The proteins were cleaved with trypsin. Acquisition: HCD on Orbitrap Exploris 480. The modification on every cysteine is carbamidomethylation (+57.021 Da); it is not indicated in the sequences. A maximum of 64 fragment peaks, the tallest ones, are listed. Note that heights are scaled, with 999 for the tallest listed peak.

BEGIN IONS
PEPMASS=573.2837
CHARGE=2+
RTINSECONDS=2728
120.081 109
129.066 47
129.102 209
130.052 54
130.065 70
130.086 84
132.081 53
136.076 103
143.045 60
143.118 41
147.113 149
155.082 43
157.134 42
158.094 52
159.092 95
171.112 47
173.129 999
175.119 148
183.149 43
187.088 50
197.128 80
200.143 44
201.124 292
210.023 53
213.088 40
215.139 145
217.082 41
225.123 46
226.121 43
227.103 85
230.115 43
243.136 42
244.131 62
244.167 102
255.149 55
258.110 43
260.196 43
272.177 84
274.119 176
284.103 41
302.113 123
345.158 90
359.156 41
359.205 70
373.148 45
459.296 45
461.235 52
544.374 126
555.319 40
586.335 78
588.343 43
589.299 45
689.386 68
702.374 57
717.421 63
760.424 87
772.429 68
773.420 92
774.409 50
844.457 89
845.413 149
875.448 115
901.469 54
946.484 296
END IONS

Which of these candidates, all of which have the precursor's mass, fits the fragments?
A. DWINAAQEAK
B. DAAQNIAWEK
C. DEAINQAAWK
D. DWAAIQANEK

DWAAIQANEK, listed as D. Matches (b and y ions) = 3 for A, 2 for B, 1 for C and 8 for D.

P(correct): 0.99
What each peak is:
147.11	y1
461.24	y4
589.30	y5
702.37	y6
773.42	y7
844.46	y8
302.11	b2
373.15	b3
129.10	y1-H2O
130.09	y1-NH3
284.10	b2-H2O
274.12	a2
345.16	a3
159.09	W immonium